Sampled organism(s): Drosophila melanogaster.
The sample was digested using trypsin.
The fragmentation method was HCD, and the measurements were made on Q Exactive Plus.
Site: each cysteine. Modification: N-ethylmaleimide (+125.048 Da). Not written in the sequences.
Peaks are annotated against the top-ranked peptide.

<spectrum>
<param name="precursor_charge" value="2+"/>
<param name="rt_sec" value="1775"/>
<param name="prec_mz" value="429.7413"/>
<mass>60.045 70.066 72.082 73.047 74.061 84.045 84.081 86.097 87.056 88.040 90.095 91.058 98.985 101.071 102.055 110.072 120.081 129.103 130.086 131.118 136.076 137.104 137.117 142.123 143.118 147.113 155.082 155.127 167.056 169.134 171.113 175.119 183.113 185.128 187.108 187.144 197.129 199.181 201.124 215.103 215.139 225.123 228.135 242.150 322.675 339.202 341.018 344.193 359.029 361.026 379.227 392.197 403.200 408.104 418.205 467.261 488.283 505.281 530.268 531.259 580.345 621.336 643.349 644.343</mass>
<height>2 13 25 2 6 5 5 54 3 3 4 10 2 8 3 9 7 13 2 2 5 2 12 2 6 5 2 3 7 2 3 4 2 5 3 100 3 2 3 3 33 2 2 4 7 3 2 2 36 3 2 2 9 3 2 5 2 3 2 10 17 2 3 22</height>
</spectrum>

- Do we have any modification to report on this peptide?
  Yes. Reportable: oxidation on M6 and a heavy SILAC label on R7.

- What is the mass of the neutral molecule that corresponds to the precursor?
  857.468 Da, i.e. (m/z − 1.00728) × 2.

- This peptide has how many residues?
  7 residues in total.

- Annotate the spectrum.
  y1: 185.128
y3: 403.200
y4: 531.259
y5: 644.343
y5++: 322.675
b2: 215.139
y3-CH4SO: 339.202
y4-CH4SO: 467.261
y5-CH4SO: 580.345
b2-H2O: 197.129
a1: 74.061
a2: 187.144
int(LQ): 242.150
imm. Q-NH3: 84.045
imm. L/I: 86.097
imm. Q: 101.071

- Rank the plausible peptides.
  * TILQAM[Oxidation]R[Label:13C(6)15N(4)] | good, 95%

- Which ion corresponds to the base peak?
  Ion: a2. m/z: 187.144. Corresponds to the first 2 residues (TI), charge 1+, minus CO.

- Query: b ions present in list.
  b2.

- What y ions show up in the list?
  y1, y3, y4 and y5.